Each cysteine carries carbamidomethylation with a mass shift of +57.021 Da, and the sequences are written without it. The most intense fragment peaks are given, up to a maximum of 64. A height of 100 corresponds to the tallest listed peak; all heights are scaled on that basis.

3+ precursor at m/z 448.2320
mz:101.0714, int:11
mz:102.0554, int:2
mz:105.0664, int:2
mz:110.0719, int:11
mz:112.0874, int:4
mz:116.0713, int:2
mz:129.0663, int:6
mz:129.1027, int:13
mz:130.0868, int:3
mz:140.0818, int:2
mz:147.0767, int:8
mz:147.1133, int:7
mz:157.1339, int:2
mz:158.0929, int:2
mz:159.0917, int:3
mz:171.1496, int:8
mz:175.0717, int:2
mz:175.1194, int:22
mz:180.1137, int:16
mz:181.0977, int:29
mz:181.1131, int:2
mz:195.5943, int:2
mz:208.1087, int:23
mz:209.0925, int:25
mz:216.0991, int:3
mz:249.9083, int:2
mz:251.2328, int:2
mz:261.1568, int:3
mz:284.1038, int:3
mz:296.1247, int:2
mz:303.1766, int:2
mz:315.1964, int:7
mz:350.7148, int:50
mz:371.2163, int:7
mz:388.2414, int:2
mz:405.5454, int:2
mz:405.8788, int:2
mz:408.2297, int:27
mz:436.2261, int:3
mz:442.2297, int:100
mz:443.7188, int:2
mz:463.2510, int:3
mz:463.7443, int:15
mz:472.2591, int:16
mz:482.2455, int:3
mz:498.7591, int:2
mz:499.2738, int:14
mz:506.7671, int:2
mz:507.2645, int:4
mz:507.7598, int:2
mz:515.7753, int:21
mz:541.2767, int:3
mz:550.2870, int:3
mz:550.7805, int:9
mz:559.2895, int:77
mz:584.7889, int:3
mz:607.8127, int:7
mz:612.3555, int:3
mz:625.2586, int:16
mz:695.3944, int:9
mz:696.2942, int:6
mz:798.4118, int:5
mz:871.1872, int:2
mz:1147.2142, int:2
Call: QPSSQDALQGRR (99%)
Mods: none
Mass error: -0.6 ppm
Share of listed intensity explained: 77%
From protein: Inactive tyrosine-protein kinase 7 (PTK7, Q13308)
Location: 37-48
Protein's organism: Homo sapiens
Measured neutral mass: 1341.674 Da
Residues the ladder does not order: L8-Q9, G10-R11
Interpreted peaks:
mz,ion
442.23,p-18^3+
559.29,y10^2+
350.71,y6^2+
408.23,y7^2+
209.09,b2-17
208.11,b2-18
175.12,y1
515.78,y9^2+
472.26,y8^2+
625.26,b6-18
463.74,y8-17^2+
499.27,y4-17
101.07,a1
550.78,y10-17^2+
147.08,SS-28 internal
607.81,y11^2+
371.22,y3-17
315.20,y5^2+
696.29,b7-18
507.26,y9-17^2+
112.09,Imm-R-17
216.10,SQ internal
463.25,y8-18^2+
550.29,y10-18^2+
612.36,y5-17
584.79,b11^2+
506.77,y9-18^2+
175.07,SS internal
405.88,y11^3+ 13C
296.12,b3-17
388.24,y3
405.55,y11^3+
158.09,y1-17

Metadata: Species sampled: Homo sapiens. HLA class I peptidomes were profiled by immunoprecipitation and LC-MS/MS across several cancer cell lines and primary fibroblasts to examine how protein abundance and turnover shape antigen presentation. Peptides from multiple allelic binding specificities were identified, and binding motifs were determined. Recorded for this sample: material: cells; extract: HLA class I bound peptides (immunoprecipitation); fraction: SCX fraction 2. The method of fragmentation was HCD.